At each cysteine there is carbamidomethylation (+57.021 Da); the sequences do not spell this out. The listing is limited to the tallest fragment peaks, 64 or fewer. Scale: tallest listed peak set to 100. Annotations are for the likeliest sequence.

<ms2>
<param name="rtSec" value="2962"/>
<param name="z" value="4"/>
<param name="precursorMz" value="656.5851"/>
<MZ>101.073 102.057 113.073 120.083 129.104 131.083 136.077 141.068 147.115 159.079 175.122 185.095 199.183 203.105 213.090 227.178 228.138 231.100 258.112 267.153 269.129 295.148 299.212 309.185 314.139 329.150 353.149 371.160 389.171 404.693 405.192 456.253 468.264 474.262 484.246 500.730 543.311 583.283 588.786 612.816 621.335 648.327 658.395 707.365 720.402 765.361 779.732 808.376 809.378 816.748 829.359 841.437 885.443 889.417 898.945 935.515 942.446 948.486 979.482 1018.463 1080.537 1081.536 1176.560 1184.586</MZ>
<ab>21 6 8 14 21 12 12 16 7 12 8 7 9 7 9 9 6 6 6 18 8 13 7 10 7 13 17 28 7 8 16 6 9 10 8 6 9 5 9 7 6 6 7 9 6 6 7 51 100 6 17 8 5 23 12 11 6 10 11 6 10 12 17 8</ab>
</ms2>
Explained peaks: 175.122 (y1+ +R) | 829.359 (y7+) | 1176.560 (y10+ +PHI) | 588.786 (y10++) | 898.945 (y15++) | 948.486 (y16++ +V) | 779.732 (y20+++) | 159.079 (b2+ +GT) | 942.446 (b9+) | 841.437 (b15++) | 765.361 (y7-CH4SO+) | 141.068 (b2-H2O+) | 269.129 (b3-H2O+) | 131.083 (a2+) | 329.150 (int(QAE)) | 456.253 (int(QIVD)) | 101.073 (immonium Q) | 102.057 (immonium E) | 120.083 (immonium F) | 136.077 (immonium Y)
Proposed peptide: GTQAEQIVDTYKIPHISTGDM(ox)FR
Estimated confidence: 90%
Intensity explained: 29%; Backbone bonds with an ion: 9 of 22; Precursor neutral mass: 2622.311 Da; Order taken from the database: G1-T2, A4-I7, T10-I13, P14-H15, S17-F22

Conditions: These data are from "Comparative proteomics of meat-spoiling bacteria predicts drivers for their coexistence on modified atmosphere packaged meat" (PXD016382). Experimental condition: material: bacterial cells; medium: meat simulation medium; time: exponential growth phase. Protein digestion was performed with trypsin. Instrument: Q Exactive HF-X, HCD.